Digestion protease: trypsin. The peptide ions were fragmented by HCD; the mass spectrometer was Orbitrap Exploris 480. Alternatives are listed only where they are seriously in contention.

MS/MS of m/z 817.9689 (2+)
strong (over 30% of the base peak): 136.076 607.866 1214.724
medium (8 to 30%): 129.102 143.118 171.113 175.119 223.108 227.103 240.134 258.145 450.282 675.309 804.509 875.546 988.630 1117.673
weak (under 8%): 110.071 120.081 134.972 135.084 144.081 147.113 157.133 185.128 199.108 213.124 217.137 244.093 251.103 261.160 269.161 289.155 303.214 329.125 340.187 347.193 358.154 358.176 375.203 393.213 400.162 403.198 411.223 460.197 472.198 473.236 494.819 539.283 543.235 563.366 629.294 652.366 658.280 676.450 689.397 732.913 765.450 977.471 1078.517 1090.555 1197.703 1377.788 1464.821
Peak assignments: 1214.724 is y(10); 607.866 is y(10)(2+); 136.076 is imm(Y); 143.118 is a(2); 258.145 is b(3); 875.546 is y(7); 171.113 is b(2); 240.134 is b(3)-H2O; 988.630 is y(8); 227.103 is int. PE; 223.108 is int. SY-CO; 804.509 is y(6); 1117.673 is y(9); 175.119 is y(1); 450.282 is y(3); 676.450 is y(5); 340.187 is int. PEL; 563.366 is y(4); 1464.821 is y(12); 120.081 is imm(F); 689.397 is y(11)(2+); 199.108 is int. PE-CO; 403.198 is b(4)-H2O; 1197.703 is y(10)-NH3; 1377.788 is y(11); 157.133 is int. LA-CO; 411.223 is int. PELA; 652.366 is int. PELAQL; 185.128 is int. LA; 494.819 is y(8)(2+); 539.283 is int. PELAQ; 303.214 is y(2); 251.103 is int. SY; 732.913 is y(12)(2+); 629.294 is b(6)-H2O; 261.160 is int. IF
Peptide: GISYPELAQLIFKR, probability 0.99
Modifications: none
Chemical formula: C77H123N19O20
Matched intensity: 81%
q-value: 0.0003
Stretches of unproven order: G1-I2